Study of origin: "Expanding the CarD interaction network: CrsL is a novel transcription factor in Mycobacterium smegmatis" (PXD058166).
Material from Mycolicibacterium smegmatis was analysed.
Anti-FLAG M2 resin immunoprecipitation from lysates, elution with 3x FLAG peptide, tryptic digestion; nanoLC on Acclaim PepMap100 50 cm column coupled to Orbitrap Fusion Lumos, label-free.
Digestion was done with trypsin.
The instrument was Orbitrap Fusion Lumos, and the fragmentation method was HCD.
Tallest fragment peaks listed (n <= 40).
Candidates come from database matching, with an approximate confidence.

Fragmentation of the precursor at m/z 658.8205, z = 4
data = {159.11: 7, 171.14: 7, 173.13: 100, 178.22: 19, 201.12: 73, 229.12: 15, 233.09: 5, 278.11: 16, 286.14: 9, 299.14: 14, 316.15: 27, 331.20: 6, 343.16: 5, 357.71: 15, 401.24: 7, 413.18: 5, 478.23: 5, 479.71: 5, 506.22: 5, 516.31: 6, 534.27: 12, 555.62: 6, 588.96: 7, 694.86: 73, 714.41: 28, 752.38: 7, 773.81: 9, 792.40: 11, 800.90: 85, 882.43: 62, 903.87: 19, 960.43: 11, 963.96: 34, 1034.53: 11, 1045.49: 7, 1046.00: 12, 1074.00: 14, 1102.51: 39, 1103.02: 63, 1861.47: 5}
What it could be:
* TVDIGGYYYPDPEKTSEVMRPSK | 99%
PTMs: none
Formula: C117H178N28O39S
Theoretical neutral mass: 2631.2527 Da
Mass error: +0.1 ppm
Intensity explained: 77%
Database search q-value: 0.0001
Labelled peaks:
  173.13 a2
  201.12 b2
  229.12 internal DI
  278.11 internal GGY
  286.14 internal DIG
  316.15 b3
  331.20 y3
  343.16 internal DIGG
  534.27 y14+++
  694.86 y12++
  752.38 y13++
  800.90 y14++
  882.43 y15++
  963.96 y16++
  1034.53 y9
  1045.49 y17++
  1046.00 y17++ isotope
  1074.00 y18++
  1102.51 y19++
  1103.02 y19++ isotope